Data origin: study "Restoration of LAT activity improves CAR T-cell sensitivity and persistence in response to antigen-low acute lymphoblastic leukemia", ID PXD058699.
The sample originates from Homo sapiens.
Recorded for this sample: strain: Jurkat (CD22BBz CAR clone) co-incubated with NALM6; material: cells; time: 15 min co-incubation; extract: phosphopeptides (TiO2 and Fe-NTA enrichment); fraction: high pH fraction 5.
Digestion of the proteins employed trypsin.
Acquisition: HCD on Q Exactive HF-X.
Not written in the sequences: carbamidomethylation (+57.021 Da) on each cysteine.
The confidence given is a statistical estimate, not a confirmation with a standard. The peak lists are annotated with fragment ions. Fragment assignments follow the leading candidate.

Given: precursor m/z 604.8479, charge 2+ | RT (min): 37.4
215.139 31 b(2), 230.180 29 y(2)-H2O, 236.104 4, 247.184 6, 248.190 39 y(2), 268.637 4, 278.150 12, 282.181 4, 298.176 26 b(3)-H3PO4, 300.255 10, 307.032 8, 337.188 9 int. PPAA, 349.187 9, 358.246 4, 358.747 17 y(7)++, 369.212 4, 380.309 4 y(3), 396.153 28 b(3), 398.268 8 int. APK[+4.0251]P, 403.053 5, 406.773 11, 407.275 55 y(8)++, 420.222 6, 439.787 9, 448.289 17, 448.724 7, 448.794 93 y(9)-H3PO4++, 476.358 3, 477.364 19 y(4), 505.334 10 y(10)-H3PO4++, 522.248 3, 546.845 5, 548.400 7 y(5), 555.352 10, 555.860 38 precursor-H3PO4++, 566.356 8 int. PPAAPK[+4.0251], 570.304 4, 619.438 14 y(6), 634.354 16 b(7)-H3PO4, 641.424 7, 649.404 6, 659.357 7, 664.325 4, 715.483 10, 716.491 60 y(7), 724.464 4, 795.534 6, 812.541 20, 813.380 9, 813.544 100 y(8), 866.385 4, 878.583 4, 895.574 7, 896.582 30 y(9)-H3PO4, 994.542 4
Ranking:
#1 TIT[+79.9663]PPAAPK[+4.0251]PK[+4.0251] | 0.99
Mods: phosphorylation on T3, a SILAC label on K9 and a SILAC label on K11
Formula: C52H82[2H]8N13O17P
Calculated monoisotopic mass: 1207.6817 Da
Mass error: -0.4 ppm
Protein: PHD finger protein 21A (PHF21A, Q96BD5)
Observed mass: 1207.681 Da
Stretches of unproven order: T1-I2, P10-K11